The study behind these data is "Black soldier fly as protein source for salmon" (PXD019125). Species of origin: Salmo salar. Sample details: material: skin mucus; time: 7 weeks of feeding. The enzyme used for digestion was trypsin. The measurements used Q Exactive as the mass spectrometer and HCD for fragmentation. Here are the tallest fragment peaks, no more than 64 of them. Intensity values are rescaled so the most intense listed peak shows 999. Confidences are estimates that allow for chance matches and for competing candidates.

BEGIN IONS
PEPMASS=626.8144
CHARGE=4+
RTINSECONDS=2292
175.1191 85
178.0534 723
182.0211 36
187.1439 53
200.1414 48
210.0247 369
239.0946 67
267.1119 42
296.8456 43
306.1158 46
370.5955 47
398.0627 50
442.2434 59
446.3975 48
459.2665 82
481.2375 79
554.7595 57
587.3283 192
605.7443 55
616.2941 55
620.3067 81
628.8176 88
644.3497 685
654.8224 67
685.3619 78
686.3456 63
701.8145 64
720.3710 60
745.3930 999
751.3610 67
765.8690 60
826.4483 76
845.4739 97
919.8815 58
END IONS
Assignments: 175.12 = y1, 459.27 = y4, 587.33 = y6, 644.35 = y7, 745.39 = y8, 481.24 = b4, 628.82 = b11++, 685.36 = b12++, 442.24 = y4-NH3, 826.45 = y9-H2O, 616.29 = y12-NH3++, 620.31 = b11-NH3++, 187.14 = a2
Proposed peptide: ITEHIKFDTGNLC(cam)MVTGGANLGR (probable, 90%)
Modifications: carbamidomethylation on C13
Elemental formula: C106H174N32O34S2
Theoretical neutral mass: 2503.2312 Da
Intensity explained: 55%
Bond coverage: 8 of 22
Neutral mass: 2503.228 Da